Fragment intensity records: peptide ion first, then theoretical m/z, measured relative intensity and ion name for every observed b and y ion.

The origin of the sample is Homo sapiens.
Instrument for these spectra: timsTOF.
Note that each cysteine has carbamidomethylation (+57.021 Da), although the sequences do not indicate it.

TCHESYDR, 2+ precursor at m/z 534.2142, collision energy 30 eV
669.284[999] = y5
806.343[398] = y6
966.373[398] = y7
540.241[375] = y4
528.187[172] = b4

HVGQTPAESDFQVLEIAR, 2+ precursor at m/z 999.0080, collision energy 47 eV
523.262[999] = b5
620.315[382] = b6
975.562[355] = y8
1377.701[355] = y12
820.395[315] = b8
1169.522[315] = b11
828.494[295] = y7
1297.581[154] = b12

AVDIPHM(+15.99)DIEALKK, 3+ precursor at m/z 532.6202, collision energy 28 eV
713.374[999] = y12(2+)
459.329[812] = y4
599.318[812] = y10(2+)
550.792[747] = y9(2+)
655.860[738] = y11(2+)
286.140[607] = b3
762.908[588] = y13(2+)
816.483[476] = y7
1100.577[355] = y9
963.518[290] = y8
588.372[93] = y5
1197.630[93] = y10

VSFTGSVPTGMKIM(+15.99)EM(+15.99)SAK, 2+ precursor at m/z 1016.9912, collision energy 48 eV
728.295[999] = y6
969.474[948] = y8
933.468[866] = b10
841.379[775] = y7
1192.603[622] = b12
1258.584[316] = y11

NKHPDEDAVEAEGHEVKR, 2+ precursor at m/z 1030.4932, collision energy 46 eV
380.204[999] = b3
725.405[851] = y6
1468.703[636] = y13
1680.782[386] = y15
925.485[307] = y8
836.353[284] = b7

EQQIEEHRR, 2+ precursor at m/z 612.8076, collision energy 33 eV
468.279[999] = y3
386.167[724] = b3
839.448[682] = y6
258.108[616] = b2
967.507[558] = y7
331.220[549] = y2
597.322[516] = y4
726.364[491] = y5
499.251[475] = b4
757.336[416] = b6
1050.496[416] = b8
628.294[275] = b5

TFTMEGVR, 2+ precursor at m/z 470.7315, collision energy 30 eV
591.292[999] = y5
692.340[791] = y6
331.209[544] = y3
460.251[445] = y4
350.171[99] = b3

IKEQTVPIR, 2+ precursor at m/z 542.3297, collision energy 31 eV
385.256[999] = y3
842.473[963] = y7
585.372[714] = y5
484.324[642] = y4
713.430[526] = y6
499.287[330] = b4
288.203[268] = y2
970.568[187] = y8

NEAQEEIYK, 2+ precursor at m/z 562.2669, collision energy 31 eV
880.441[999] = y7
977.421[652] = b8
681.345[570] = y5
809.404[512] = y6
310.176[471] = y2
423.260[371] = y3
552.303[305] = y4
701.274[231] = b6
1009.484[182] = y8

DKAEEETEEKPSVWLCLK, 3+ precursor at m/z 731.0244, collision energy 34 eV
974.472[999] = y16(2+)
643.791[792] = b11(2+)
818.459[755] = y6
1002.544[740] = y8
719.391[725] = y5
315.166[718] = b3
1022.980[644] = b17(2+)
1259.682[644] = y10
565.823[637] = y9(2+)
444.209[614] = b4
244.129[548] = b2
1189.522[451] = b10
809.911[437] = y13(2+)
932.384[429] = b8
803.342[422] = b7
938.953[422] = y15(2+)
501.776[407] = y8(2+)
573.251[385] = b5
533.312[363] = y4
702.294[274] = b6
1061.427[244] = b9
905.491[74] = y7

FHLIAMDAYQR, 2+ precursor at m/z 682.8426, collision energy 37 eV
398.219[999] = b3
285.135[602] = b2
854.383[554] = y7
967.467[448] = y8
783.345[391] = y6
537.278[355] = y4
1080.551[266] = y9
652.305[170] = y5
582.340[157] = b5
1217.609[141] = y10
466.241[67] = y3
511.303[64] = b4
713.380[48] = b6

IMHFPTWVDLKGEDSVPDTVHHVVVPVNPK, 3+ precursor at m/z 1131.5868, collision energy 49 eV
663.388[999] = y12(2+)
1133.613[674] = y21(2+)
851.535[568] = y8
1321.147[462] = b23(2+)
554.330[447] = y5
727.360[333] = b6
382.191[220] = b3
984.513[204] = y18(2+)
358.208[159] = y3
529.259[68] = b4

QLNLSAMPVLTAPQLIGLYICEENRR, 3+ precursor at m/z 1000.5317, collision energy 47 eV
1379.723[999] = y24(2+)
855.439[836] = b8
1121.604[799] = y19(2+)
556.309[754] = b5
916.478[726] = y15(2+)
1187.125[726] = y20(2+)
1266.159[726] = y22(2+)
1222.643[636] = y21(2+)
1322.701[563] = y23(2+)
1309.632[427] = y10
758.387[363] = b7
356.193[281] = b3

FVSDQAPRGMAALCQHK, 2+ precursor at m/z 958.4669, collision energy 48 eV
958.460[999] = y8
958.474[289] = b9
745.352[266] = b7
648.299[235] = b6
827.419[235] = y7
1231.589[180] = b12
756.382[172] = y6
1171.582[52] = y10